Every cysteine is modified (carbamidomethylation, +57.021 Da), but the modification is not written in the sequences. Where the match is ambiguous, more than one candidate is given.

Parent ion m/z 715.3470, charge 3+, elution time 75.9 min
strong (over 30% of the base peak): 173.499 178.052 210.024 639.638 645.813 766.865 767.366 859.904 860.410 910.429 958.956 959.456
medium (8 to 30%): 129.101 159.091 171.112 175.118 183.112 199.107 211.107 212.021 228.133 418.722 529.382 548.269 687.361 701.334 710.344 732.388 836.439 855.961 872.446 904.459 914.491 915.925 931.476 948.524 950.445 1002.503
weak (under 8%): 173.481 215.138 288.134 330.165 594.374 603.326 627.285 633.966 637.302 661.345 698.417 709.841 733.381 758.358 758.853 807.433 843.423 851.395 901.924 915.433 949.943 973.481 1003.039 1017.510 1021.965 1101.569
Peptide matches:
* LNPTWNQPNQDTEAGFRR - probable, 90%
Modifications: none; Share of listed intensity explained: 60%; Backbone bonds with an ion: 8 of 17; Protein match: MYG1 exonuclease (Myg1, Q9JK81); Position in protein: 201-218; Organism: Mus musculus
Peaks accounted for: y(1)+ at 175.118 | y(7)+ at 836.439 | y(7)++ at 418.722 | y(11)++ at 645.813 | y(12)++ at 709.841 | y(13)++ at 766.865 | y(14)++ at 859.904 | y(15)++ at 910.429 | y(16)++ at 958.956 | y(16)+++ at 639.638 | b(2)+ at 228.133 | y(11)-NH3++ at 637.302 | y(12)-NH3++ at 701.334 | y(13)-NH3++ at 758.358 | y(14)-NH3++ at 851.395 | y(16)-H2O++ at 949.943 | y(16)-NH3++ at 950.445 | b(2)-NH3+ at 211.107 | internal-PTWNQ at 627.285 | imm(W) at 159.091 | y(12)++ isotope at 710.344 | y(13)-NH3++ isotope at 758.853 | y(13)++ isotope at 767.366 | y(14)++ isotope at 860.410 | y(16)++ isotope at 959.456

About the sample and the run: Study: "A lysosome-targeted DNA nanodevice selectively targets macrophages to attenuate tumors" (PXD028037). Biological source: Mus musculus. The digesting enzyme was trypsin. The fragmentation method was HCD, and the measurements were made on Orbitrap Fusion Lumos.